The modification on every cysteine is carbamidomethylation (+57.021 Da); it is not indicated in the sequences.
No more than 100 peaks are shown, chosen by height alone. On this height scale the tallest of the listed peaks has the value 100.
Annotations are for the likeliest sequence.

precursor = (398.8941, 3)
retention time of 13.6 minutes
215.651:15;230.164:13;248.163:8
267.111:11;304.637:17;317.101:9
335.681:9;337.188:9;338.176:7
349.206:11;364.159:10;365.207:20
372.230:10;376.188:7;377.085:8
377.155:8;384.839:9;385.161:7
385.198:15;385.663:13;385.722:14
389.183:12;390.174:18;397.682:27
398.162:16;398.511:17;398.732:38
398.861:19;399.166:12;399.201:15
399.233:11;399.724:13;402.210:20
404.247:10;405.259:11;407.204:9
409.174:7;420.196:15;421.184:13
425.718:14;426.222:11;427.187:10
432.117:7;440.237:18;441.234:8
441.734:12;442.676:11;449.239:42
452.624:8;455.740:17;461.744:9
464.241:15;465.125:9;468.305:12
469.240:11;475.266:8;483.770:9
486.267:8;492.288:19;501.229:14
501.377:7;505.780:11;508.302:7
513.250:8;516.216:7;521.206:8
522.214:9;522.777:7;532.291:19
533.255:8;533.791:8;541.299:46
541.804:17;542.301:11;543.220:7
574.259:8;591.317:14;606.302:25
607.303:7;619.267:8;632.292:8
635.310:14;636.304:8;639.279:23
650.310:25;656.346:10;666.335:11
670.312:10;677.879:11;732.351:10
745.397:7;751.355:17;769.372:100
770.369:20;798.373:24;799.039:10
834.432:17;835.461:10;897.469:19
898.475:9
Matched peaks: 248.163: y2 +TK | 769.372: y6 | 897.469: y7 +K | 449.239: y7++ | 505.780: y8++ +L | 541.299: y9++ +A | 751.355: y6-H2O | 376.188: y6-H2O++ | 440.237: y7-H2O++ | 532.291: y9-H2O++ | 541.804: y9++ isotope | 542.301: y9++ 2nd isotope | 770.369: y6 isotope | 898.475: y7 isotope
Potential peptides:
1) IALKYDKDTK (confidence 0.99)
Modifications: none | Molecular formula: C54H91N13O17 | Monoisotopic mass: 1193.6656 Da | Mass error: -4.3 ppm | Bonds covered: 5 of 9 | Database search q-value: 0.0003 | Neutral mass: 1193.660 Da | Order not shown by the fragments: Y5-D8, T9-K10

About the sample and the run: The sample was obtained from Flavobacterium sp. F52. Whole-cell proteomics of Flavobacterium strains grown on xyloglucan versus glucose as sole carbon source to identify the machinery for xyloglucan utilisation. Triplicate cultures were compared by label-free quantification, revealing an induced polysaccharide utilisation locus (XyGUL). Sample details: strain: DSM2064 (UW101); material: whole cells; medium: minimal A medium with xyloglucan. Cleaved with trypsin. What were the spectra measured on? Orbitrap Fusion.